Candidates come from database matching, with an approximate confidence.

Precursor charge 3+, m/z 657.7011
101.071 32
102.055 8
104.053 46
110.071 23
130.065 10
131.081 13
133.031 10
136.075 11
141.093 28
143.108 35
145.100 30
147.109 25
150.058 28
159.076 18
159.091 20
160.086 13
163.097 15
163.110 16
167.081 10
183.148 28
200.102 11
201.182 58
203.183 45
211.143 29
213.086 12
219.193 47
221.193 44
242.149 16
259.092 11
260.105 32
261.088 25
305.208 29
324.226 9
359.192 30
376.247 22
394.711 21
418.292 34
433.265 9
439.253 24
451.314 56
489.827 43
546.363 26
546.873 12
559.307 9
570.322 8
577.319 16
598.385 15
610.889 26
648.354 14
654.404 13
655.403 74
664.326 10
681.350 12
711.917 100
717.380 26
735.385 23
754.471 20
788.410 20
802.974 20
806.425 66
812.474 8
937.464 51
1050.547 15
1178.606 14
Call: [iTRAQ8plex]-IQK[iTRAQ8plex]LESDISAQM
Posterior probability: 0.99
Modified residues: an iTRAQ 8-plex tag on the N-terminus and an iTRAQ 8-plex tag on K3; Elemental formula: C71[13C]14H147N21[15N]2O27S; Monoisotopic mass: 1970.0968 Da; Precursor mass error: -7.8 ppm; Matched intensity: 28%; Backbone bonds with an ion: 7 of 11; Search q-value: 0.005; Cleavage: one end was not made by the enzyme; Order taken from the database: Q2-K3, I8-Q11
Annotation: 711.917: b7^2+, 104.053: imm(M), 489.827: b3^2+, 418.292: b1, 260.105: y2-H2O, 101.071: imm(Q), 305.208: intact tag, 150.058: y1, 546.363: b4^2+, 610.889: b5^2+, 261.088: y2-NH3, 802.974: b9-H2O^2+, 654.404: b6^2+, 102.055: imm(E)

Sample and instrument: enzyme=trypsin. Which instrument? Q Exactive.